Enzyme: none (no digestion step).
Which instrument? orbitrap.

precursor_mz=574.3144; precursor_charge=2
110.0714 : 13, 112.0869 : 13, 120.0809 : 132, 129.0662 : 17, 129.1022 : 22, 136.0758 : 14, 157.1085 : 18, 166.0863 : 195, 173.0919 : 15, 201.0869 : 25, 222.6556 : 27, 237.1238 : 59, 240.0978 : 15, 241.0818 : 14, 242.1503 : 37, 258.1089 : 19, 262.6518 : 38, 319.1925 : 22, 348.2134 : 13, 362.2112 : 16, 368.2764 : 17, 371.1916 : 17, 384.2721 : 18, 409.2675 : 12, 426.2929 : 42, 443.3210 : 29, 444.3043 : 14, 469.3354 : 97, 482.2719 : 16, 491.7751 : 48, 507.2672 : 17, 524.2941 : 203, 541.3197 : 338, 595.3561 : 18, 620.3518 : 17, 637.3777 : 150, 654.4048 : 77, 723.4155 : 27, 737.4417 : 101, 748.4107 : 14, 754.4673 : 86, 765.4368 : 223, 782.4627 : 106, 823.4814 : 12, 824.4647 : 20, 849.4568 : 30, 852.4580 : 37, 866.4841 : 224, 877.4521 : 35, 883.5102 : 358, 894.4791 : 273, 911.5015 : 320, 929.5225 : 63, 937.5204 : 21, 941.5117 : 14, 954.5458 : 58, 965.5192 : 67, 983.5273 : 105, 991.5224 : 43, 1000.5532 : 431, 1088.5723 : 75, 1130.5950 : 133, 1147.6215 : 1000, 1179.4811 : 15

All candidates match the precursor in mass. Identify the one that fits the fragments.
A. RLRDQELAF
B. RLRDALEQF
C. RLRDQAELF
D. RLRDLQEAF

Candidate D.

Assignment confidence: 0.99
Fragment matches:
ion	m/z
immonium R-NH3	112.0869
immonium F	120.0809
y_1	166.0863
EA-CO internal	173.0919
EA internal	201.0869
y_2	237.1238
QE-H2O internal	240.0978
LQ internal	242.1503
QE internal	258.1089
b_4-NH3²⁺	262.6518
b_5-NH3²⁺	319.1925
LQE internal	371.1916
b_3-NH3	409.2675
b_3	426.2929
b_8²⁺	491.7751
b_4-NH3	524.2941
b_4	541.3197
b_5-NH3	637.3777
b_5	654.4048
a_6	754.4673
b_6-NH3	765.4368
b_6	782.4627
a_7	883.5102
b_7-NH3	894.4791
b_7	911.5015
b_8-NH3	965.5192
y_8	991.5224
p	1147.6215